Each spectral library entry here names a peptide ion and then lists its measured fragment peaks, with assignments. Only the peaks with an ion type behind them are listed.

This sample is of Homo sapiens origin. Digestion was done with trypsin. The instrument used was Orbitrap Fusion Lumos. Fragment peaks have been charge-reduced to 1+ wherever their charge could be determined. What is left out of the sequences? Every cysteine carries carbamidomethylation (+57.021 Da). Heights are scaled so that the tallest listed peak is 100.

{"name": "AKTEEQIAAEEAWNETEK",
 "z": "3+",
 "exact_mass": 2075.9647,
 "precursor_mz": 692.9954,
 "masses": [129.102,143.081,147.113,159.092,173.092,200.139,201.087,231.097,241.081,244.092,259.092,272.123,276.155,330.128,344.168,377.202,395.173,401.165,439.205,488.197,488.234,506.246,559.272,603.261,620.288,669.319,670.305,687.329,772.418,782.406,789.342,800.414,806.367,853.442,854.424,871.451,877.404,924.477,925.463,942.488,988.431,1006.446,1053.520,1071.532,1117.475,1135.487,1188.515,1200.572,1206.525,1271.609,1277.560],
 "heights": [16,4,7,13,5,5,14,5,3,3,7,2,5,7,6,12,7,5,3,3,4,12,5,5,53,4,3,42,11,5,3,55,100,5,4,54,79,2,3,41,12,62,2,26,11,37,7,14,46,16,20],
 "ion": ["y_1-H2O","internal AA","y_1","Imm-W","internal AE-CO","b_2","internal AE","internal TE","internal EE-H2O","internal NE","internal EE","internal AAE","y_2","internal AEE","b_6^2+","y_3","y_6-NH3^2+","internal AAEE","y_7^2+","internal TEEQ","y_4-H2O","y_4","b_5","y_5-NH3","y_5","b_6-H2O","b_6-NH3","b_6","a_7","b_7-H2O","y_6-NH3","b_7","y_6","b_8-H2O","b_8-NH3","b_8","y_7","b_9-H2O","b_9-NH3","b_9","y_8-H2O","y_8","b_10-H2O","b_10","y_9-H2O","y_9","y_10-H2O","b_11","y_10","b_12","y_11"]}
Assignment confidence: secure